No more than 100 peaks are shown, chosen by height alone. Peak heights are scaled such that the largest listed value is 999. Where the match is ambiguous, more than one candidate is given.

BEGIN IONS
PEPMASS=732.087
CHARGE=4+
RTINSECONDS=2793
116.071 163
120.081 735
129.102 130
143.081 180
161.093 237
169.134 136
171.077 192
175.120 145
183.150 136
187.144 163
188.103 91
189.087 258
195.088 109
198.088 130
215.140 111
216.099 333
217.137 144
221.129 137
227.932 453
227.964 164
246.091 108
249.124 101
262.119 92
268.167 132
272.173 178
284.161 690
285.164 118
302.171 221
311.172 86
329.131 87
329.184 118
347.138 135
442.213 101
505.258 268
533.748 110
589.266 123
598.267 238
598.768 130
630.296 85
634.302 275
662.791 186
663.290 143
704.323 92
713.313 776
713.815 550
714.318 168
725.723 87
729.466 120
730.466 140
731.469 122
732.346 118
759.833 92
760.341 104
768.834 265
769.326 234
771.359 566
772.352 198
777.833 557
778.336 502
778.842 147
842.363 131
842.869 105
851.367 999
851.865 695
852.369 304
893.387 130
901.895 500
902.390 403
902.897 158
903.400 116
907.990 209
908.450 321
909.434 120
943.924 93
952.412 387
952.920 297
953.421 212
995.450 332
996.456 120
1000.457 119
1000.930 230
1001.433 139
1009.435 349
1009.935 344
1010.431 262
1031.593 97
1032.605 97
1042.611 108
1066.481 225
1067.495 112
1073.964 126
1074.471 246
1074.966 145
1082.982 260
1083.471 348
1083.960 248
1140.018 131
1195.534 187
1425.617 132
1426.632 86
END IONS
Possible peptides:
- STLMNTLFNTTFETEEASHHEGC[Propionamide]VR (more likely than not, 70%)
Peak annotations:
* 120.081 = immonium F
* 161.093 = a2
* 171.077 = b2-H2O
* 175.120 = y1
* 187.144 = int. TL-CO
* 188.103 = int. NT-CO
* 189.087 = b2
* 198.088 = int. NT-H2O
* 215.140 = int. TL
* 216.099 = int. NT
* 221.129 = int. TF-CO
* 246.091 = int. MN
* 249.124 = int. TF
* 262.119 = int. FN
* 284.161 = b3-H2O
* 285.164 = b3-H2O iso1
* 302.171 = b3
* 311.172 = int. NTL-H2O
* 329.131 = int. MNT-H2O
* 329.184 = int. NTL
* 347.138 = int. MNT
* 505.258 = y4
* 533.748 = y9 2+
* 589.266 = y10-H2O 2+
* 598.267 = y10 2+
* 598.768 = y10 2+ iso1
* 630.296 = b6-H2O
* 634.302 = y5
* 662.791 = y11 2+
* 663.290 = y11 2+ iso1
* 713.313 = y12 2+
* 713.815 = y12 2+ iso1
* 714.318 = y12 2+ iso2
* 768.834 = y13-H2O 2+
* 769.326 = y13-NH3 2+
* 771.359 = y6
* 777.833 = y13 2+
* 778.336 = y13 2+ iso1
* 778.842 = y13 2+ iso2
* 842.363 = y14-H2O 2+
* 842.869 = y14-H2O 2+ iso1
* 851.367 = y14 2+
* 851.865 = y14 2+ iso1
* 852.369 = y14 2+ iso2
* 893.387 = y15-NH3 2+
* 901.895 = y15 2+
* 902.390 = y15 2+ iso1
* 902.897 = y15 2+ iso2
* 903.400 = y15 2+ iso3
* 908.450 = b8
* 952.412 = y16 2+
* 952.920 = y16 2+ iso1
* 953.421 = y16 2+ iso2
* 995.450 = y8
* 996.456 = y8 iso1
* 1000.930 = y17-NH3 2+
* 1001.433 = y17-NH3 2+ iso1
* 1009.435 = y17 2+
* 1009.935 = y17 2+ iso1
* 1010.431 = y17 2+ iso2
* 1066.481 = y9
* 1073.964 = y18-H2O 2+
* 1074.471 = y18-NH3 2+
* 1074.966 = y18-NH3 2+ iso1
* 1082.982 = y18 2+
* 1195.534 = y10
* 1425.617 = y12
* 1426.632 = y12 iso1

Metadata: Species listed for the study: Mus musculus and Heterocephalus glaber. Cleavage enzyme: trypsin. Spectra were acquired by HCD fragmentation; the instrument was Orbitrap Exploris 480.